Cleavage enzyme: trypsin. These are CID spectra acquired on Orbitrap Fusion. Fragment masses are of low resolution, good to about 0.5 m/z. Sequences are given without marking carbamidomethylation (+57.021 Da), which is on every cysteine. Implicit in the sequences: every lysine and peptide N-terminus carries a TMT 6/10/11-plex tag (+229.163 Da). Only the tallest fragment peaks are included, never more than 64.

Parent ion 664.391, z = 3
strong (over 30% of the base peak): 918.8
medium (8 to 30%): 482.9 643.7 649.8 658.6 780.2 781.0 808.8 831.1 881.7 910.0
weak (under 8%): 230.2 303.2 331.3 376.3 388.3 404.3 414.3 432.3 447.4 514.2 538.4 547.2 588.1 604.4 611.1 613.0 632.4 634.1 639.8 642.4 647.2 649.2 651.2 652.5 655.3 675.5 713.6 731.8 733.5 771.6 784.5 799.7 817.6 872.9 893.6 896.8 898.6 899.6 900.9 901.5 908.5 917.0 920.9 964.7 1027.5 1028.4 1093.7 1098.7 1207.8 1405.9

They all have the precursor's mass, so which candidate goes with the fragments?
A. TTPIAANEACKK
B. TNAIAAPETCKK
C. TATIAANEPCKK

A
Looking at matched b and y ions, we get 24 for A, 10 for B and 10 for C.

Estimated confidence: secure
Fragment assignments: 376.3 -> y1; 893.6 -> y3; 447.4 -> y3++; 964.7 -> y4; 482.9 -> y4++; 1093.7 -> y5; 1207.8 -> y6; 604.4 -> y6++; 639.8 -> y7++; 675.5 -> y8++; 780.2 -> y10++; 831.1 -> y11++; 331.3 -> b1; 432.3 -> b2; 642.4 -> b4; 713.6 -> b5; 784.5 -> b6; 898.6 -> b7; 1027.5 -> b8; 1098.7 -> b9; 808.8 -> b11++; 658.6 -> precursor-H2O+++; 899.6 -> b7 M+1; 1028.4 -> b8 M+1